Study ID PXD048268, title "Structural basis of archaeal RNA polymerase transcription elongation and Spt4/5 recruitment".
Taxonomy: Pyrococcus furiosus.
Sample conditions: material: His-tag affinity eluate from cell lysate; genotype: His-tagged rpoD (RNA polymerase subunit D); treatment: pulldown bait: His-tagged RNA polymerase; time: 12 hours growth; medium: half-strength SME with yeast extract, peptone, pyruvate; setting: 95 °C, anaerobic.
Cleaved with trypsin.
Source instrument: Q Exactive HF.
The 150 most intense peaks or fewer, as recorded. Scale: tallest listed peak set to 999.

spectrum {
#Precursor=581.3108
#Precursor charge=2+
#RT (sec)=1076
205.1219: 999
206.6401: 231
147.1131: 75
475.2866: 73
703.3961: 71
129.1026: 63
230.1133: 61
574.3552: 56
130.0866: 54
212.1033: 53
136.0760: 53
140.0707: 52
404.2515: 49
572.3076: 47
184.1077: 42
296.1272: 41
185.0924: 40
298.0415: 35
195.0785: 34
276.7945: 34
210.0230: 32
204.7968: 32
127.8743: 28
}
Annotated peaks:
- 147.1131: y1
- 404.2515: y4
- 475.2866: y5
- 574.3552: y6
- 703.3961: y7
- 230.1133: b2
- 129.1026: y1-H2O
- 130.0866: y1-NH3
- 212.1033: b2-H2O
- 572.3076: p-H2O++
Peptide call: QTTQEVASGIK
ID confidence: near certain, 99%
Modified residues: none
Calculated monoisotopic mass: 1160.6037 Da
Mass error: +2.9 ppm
Backbone bonds with an ion: 6 of 10
Measured neutral mass: 1160.607 Da